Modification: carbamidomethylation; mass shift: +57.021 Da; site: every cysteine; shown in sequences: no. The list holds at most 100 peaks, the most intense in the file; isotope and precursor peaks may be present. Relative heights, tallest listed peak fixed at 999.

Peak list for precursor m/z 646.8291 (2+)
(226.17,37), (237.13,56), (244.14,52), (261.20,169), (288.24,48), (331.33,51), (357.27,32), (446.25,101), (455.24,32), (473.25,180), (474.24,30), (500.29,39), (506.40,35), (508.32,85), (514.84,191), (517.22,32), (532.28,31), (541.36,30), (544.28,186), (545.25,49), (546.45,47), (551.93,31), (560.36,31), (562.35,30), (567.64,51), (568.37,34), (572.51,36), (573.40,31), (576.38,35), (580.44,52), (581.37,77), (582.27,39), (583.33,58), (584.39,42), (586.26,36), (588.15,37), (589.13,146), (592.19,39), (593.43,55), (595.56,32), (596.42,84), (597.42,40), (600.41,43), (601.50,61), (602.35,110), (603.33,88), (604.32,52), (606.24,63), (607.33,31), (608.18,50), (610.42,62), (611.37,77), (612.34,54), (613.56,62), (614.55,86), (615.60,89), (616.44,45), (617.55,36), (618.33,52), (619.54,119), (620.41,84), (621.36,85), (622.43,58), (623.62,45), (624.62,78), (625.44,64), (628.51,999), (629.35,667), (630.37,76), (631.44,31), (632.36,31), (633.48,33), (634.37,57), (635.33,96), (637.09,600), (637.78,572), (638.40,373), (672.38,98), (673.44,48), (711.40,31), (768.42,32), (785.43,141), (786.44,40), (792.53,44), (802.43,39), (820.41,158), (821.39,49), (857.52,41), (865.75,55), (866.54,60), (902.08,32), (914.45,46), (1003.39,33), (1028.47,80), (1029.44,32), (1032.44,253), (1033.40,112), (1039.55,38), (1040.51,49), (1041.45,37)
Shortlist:
- TYNELKAPDNK [secure, 99%]
Modified residues: none
Chemical formula: C56H89N15O20
Theoretical neutral mass: 1291.6408 Da
Intensity explained: 31%
Cleavages seen: 8 of 10
Order not shown by the fragments: P8-D9, N10-K11
Fragment annotation: 237.13 a2; 244.14 y2-NH3; 261.20 y2; 455.24 y4-H2O; 473.25 y4; 474.24 y4 isotope; 508.32 b4; 514.84 y9^2+; 544.28 y5; 545.25 y5 isotope; 596.42 y10^2+; 621.36 b5; 637.78 parent-H2O^2+; 672.38 y6; 673.44 y6 isotope; 768.42 y7-NH3; 785.43 y7; 786.44 y7 isotope; 802.43 b7-H2O; 820.41 b7; 821.39 b7 isotope; 914.45 y8; 1028.47 y9; 1029.44 y9 isotope; 1032.44 b9; 1033.40 b9 isotope

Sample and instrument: Sample: Magallana gigas. Protein digestion was performed with trypsin. The fragment scans are low resolution (about ±0.5 m/z).